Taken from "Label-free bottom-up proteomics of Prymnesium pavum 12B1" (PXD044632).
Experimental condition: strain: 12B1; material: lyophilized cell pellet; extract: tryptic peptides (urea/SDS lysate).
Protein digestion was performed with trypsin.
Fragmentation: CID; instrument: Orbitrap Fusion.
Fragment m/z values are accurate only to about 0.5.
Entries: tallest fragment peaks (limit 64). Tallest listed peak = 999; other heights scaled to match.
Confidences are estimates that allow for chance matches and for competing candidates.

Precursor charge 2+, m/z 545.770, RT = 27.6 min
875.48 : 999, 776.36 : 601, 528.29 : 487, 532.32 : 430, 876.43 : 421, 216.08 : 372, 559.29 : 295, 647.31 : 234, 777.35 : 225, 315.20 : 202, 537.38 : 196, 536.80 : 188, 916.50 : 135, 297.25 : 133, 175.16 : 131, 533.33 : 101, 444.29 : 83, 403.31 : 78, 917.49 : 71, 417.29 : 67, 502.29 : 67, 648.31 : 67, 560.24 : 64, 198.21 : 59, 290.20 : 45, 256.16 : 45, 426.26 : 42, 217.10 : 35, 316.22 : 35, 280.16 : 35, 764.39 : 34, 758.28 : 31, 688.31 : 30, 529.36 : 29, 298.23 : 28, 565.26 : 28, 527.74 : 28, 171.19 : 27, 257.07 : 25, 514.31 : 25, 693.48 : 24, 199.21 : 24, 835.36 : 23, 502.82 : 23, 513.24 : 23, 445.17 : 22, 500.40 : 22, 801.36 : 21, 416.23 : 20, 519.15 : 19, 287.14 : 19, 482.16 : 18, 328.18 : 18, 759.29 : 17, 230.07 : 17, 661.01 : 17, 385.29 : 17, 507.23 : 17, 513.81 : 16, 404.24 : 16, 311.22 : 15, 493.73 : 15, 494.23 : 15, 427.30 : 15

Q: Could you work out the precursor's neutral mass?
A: 1089.525 Da, obtained as 2 × (m/z − 1.00728).

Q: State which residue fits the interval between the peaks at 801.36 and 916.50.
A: The gap is 115.14, which matches aspartate (D), residue mass 115.03.

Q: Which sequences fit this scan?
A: {"SKVEDELDR": 0.99}

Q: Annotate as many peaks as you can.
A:
- 875.48: y7
- 776.36: y6
- 532.32: y4
- 876.43: y7 iso1
- 216.08: b2
- 559.29: b5
- 647.31: y5
- 777.35: y6 iso1
- 315.20: b3
- 536.80: prec-H2O(2+)
- 916.50: b8
- 297.25: b3-H2O
- 175.16: y1
- 533.33: y4 iso1
- 444.29: b4
- 403.31: y3
- 917.49: b8 iso1
- 502.29: y8(2+)
- 648.31: y5 iso1
- 560.24: b5 iso1
- 198.21: b2-H2O
- 290.20: y2
- 426.26: b4-H2O
- 758.28: y6-H2O
- 688.31: b6
- 514.31: y4-H2O
- 445.17: b4 iso1
- 801.36: b7
- 404.24: y3 iso1

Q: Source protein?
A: 14-3-3 domain-containing protein (AB1Y20_000121, A0AB34K6X7), residues 87 to 95.

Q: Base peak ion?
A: What appears at m/z 875.48 is y7, namely the last 7 residues (VEDELDR), charge 1+.